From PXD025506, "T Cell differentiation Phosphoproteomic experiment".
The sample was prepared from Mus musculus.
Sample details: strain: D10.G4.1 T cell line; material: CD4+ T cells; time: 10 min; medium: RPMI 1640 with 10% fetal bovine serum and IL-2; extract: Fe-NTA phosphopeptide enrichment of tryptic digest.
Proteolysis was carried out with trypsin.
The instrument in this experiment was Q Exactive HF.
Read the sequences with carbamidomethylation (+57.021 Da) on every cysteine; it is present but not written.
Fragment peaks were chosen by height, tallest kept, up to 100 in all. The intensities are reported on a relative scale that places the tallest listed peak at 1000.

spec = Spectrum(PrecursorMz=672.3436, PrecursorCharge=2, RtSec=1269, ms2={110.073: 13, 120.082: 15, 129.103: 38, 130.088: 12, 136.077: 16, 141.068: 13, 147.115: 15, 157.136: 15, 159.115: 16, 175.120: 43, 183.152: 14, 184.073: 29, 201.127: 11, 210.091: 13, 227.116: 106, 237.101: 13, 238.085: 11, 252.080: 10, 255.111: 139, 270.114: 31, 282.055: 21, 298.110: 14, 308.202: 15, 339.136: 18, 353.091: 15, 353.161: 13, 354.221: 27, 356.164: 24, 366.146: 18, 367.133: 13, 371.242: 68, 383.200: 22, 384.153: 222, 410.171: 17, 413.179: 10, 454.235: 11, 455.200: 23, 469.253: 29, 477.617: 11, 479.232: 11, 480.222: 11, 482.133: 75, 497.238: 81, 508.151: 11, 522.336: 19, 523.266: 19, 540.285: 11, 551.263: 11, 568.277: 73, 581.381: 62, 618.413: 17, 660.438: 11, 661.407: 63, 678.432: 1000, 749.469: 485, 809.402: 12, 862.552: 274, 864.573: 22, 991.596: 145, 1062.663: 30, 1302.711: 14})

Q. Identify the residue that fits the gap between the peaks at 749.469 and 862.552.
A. The separation is 113.083, consistent with leucine or isoleucine (L/I) at residue mass 113.084.

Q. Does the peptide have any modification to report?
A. Yes, this peptide carries phosphorylation on S2.

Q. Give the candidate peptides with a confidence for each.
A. {"NS(+79.97)AEIAPPLPVR": "secure"}

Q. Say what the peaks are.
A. y1 175.120, b2-98 184.073, b3-98 255.111, b3 353.091, y3 371.242, b4-98 384.153, b4 482.133, b5-98 497.238, b6-98 568.277, y5 581.381, y6-17 661.407, y6 678.432, y7 749.469, y8 862.552, y9 991.596

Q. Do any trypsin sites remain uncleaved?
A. No site was missed.